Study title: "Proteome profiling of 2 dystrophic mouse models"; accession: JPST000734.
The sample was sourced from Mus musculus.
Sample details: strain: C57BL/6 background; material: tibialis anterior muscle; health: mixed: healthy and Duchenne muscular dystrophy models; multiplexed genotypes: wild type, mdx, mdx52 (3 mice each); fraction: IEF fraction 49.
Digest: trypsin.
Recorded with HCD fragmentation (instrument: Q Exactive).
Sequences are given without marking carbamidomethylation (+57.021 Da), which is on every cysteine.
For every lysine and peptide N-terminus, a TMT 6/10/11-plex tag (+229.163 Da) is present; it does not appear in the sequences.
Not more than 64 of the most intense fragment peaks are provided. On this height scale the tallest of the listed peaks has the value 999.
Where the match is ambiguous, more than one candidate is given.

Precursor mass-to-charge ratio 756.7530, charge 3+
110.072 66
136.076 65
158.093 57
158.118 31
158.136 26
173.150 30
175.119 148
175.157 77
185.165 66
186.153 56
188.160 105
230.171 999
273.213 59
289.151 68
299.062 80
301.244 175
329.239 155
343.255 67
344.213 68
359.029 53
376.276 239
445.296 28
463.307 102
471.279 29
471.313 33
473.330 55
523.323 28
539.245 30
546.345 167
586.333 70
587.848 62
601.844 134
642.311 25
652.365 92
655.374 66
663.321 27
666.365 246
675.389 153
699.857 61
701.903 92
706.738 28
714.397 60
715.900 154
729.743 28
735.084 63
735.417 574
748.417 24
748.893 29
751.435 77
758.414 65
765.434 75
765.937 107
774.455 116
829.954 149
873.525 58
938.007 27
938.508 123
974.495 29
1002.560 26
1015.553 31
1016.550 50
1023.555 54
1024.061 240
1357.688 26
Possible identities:
#1 VGSENKEEVVEM[+15.9949]SK (prob. 99%)
Modified residues: oxidation on M12; Elemental formula: C88[13C]12H169N20[15N]3O33S; Backbone bonds with an ion: 8 of 13; Residues whose order the peaks leave open: G2-E7
Interpreted peaks: {"230.171": "cleaved tag", "301.244": "a1+", "329.239": "b1+", "376.276": "y1+", "445.296": "a3+", "463.307": "y2+", "546.345": "y3-CH4SO+", "601.844": "b7++", "666.365": "b8++", "675.389": "y4-CH4SO+", "715.900": "b9++", "735.417": "p-CH4SO+++", "765.434": "b10++", "765.937": "b10++ iso1", "774.455": "y5-CH4SO+", "829.954": "b11++", "873.525": "y6-CH4SO+"}